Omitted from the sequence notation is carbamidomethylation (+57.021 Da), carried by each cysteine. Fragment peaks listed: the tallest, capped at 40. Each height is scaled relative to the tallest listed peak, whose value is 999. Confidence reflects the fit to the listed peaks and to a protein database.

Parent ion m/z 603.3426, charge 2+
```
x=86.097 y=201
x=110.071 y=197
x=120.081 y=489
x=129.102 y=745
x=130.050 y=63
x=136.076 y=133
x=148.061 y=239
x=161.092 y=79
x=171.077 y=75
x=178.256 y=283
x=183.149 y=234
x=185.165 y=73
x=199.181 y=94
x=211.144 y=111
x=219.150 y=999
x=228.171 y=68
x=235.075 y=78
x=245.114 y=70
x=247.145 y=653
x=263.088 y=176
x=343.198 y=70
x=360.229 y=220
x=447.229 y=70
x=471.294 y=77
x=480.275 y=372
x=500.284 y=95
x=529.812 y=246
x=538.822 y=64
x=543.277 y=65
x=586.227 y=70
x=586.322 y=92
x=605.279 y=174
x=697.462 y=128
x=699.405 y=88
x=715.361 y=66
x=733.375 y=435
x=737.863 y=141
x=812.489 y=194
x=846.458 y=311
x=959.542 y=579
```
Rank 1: FVLIKKDVDE [high, 99%]
Elemental formula: C56H92N12O17
Calculated monoisotopic mass: 1204.6703 Da
Share of listed intensity explained: 62%
Bonds covered: 6 of 9
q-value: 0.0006
From protein: Keratin, type II cytoskeletal 8 (KRT8, P05787)
Order taken from the database: F1-V2, K6-V8
Explained peaks: {"86.097": "imm. L/I", "120.081": "imm. F", "130.050": "y1-18", "148.061": "y1", "219.150": "a2", "247.145": "b2", "263.088": "y2", "343.198": "internal-KDV", "360.229": "b3", "471.294": "internal-KKDV", "480.275": "y8^2+", "529.812": "b9^2+", "605.279": "y5", "715.361": "y6-18", "733.375": "y6", "846.458": "y7", "959.542": "y8"}

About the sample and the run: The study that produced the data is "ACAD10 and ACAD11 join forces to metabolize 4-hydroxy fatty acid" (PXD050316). Species of origin: Homo sapiens. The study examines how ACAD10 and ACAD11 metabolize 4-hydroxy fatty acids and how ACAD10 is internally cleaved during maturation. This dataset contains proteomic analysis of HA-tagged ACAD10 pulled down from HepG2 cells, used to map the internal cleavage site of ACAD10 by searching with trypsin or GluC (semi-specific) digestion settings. Protease used: Glu-C. Which instrument and fragmentation? Orbitrap Fusion Lumos and HCD.